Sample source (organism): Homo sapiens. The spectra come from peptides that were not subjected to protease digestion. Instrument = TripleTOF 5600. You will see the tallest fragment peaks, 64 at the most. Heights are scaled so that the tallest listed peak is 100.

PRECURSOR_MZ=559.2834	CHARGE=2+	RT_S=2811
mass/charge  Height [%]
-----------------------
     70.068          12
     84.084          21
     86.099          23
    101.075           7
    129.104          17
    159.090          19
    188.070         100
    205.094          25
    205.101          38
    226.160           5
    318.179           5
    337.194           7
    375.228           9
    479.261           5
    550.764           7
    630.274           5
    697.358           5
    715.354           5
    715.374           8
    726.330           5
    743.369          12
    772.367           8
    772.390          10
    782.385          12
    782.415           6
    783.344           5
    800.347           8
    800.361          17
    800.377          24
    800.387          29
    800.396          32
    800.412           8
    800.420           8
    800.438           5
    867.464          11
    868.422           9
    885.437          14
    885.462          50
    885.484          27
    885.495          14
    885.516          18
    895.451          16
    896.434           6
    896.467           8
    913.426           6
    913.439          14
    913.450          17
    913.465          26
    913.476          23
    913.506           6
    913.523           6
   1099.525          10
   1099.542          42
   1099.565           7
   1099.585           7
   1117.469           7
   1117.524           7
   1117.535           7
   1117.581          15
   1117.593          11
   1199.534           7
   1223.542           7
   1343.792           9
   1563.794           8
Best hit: QERESLGLW
Conf.: confident
PTMs: none
Molecular formula: C49H76N14O16
Calculated monoisotopic mass: 1116.5564 Da
Precursor error: -3.7 ppm
Bonds covered: 4 of 8
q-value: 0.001
Protein: Protein PRRC2B (PRRC2B, Q5JSZ5)
Taxon: Homo sapiens
Neutral mass: 1116.552 Da
Annotated peaks: 800.387 b7+, 205.094 y1+, 913.476 b8+, 86.099 immonium L/I, 159.090 immonium W, 895.451 b8-H2O+, 743.369 b6+, 782.385 b7-H2O+, 772.390 a7+, 715.374 a6+, 550.764 prec-NH3++, 896.434 b8-NH3+, 783.344 b7-NH3+, 318.179 y2+, 726.330 b6-NH3+, 630.274 b5+